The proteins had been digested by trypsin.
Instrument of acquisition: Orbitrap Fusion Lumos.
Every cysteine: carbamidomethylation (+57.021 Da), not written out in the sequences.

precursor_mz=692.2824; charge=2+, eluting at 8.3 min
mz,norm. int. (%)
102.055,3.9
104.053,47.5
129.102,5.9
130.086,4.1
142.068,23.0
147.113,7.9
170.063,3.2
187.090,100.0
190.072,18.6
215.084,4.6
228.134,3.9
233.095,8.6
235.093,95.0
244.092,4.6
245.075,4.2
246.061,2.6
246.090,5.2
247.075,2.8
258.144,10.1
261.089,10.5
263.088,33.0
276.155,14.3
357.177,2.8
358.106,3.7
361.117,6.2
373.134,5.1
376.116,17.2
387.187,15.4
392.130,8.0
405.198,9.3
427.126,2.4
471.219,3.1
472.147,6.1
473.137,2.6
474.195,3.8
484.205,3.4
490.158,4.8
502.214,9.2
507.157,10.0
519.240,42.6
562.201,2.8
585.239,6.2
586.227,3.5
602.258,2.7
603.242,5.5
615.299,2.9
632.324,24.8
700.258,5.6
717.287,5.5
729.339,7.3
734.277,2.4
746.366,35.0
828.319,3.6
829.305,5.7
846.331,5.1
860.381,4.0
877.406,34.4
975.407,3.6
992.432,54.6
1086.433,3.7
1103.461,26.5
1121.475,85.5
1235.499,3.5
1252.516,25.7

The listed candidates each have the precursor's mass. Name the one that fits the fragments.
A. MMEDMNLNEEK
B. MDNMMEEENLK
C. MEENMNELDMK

Best fit: A
Count of matched b and y ions: 13 for A, 5 for B and 3 for C.

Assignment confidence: firm
Peak annotations:
| m/z | ion |
|---|---|
| 147.113 | y1 |
| 276.155 | y2 |
| 405.198 | y3 |
| 519.240 | y4 |
| 632.324 | y5 |
| 746.366 | y6 |
| 877.406 | y7 |
| 992.432 | y8 |
| 1121.475 | y9 |
| 1252.516 | y10 |
| 263.088 | b2 |
| 392.130 | b3 |
| 507.157 | b4 |
| 129.102 | y1-H2O |
| 130.086 | y1-NH3 |
| 258.144 | y2-H2O |
| 387.187 | y3-H2O |
| 502.214 | y4-NH3 |
| 615.299 | y5-NH3 |
| 729.339 | y6-NH3 |
| 860.381 | y7-NH3 |
| 975.407 | y8-NH3 |
| 1103.461 | y9-H2O |
| 1235.499 | y10-NH3 |
| 245.075 | b2-H2O |
| 235.093 | a2 |
| 228.134 | int(NL) |
| 233.095 | int(ME-CO) |
| 244.092 | int(NE) |
| 246.090 | int(MN) |
| 247.075 | int(DM) |
| 261.089 | int(ME) |
| 357.177 | int(LNE) |
| 358.106 | int(MED-H2O) |
| 361.117 | int(DMN) |
| 373.134 | int(NEE) |
| 376.116 | int(MED) |
| 471.219 | int(NLNE) |
| 490.158 | int(EDMN) |
| 102.055 | immonium E |
| 104.053 | immonium M |